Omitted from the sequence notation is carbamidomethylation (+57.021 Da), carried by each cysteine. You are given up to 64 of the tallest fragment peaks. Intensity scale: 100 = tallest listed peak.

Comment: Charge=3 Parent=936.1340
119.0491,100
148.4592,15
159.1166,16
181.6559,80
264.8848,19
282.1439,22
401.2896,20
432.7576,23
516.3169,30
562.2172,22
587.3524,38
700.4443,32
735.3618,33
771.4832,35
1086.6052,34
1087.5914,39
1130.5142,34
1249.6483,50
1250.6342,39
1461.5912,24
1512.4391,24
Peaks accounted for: 401.2896 = y3; 516.3169 = y4; 587.3524 = y5; 700.4443 = y6; 771.4832 = y7; 1086.6052 = y10; 1249.6483 = y11; 562.2172 = b5; 1130.5142 = b11
Potential peptides:
* M(+15.99)DPTTPLTAADIVNTYDEAALADILR - fairly high
Modifications: oxidation on M1 | Mass error: +2.1 ppm | From protein: Ribosomal RNA small subunit methyltransferase H (rsmH, P9WJP1) | Measured neutral mass: 2805.380 Da | Residues the ladder does not order: M1-T5, P6-D11, I12-T15, D17-A19, I24-R26

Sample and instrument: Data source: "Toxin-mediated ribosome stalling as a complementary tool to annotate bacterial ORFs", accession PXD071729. Source organism: Mycobacterium tuberculosis H37Rv. Digest: trypsin. Instrument of acquisition: Orbitrap Eclipse.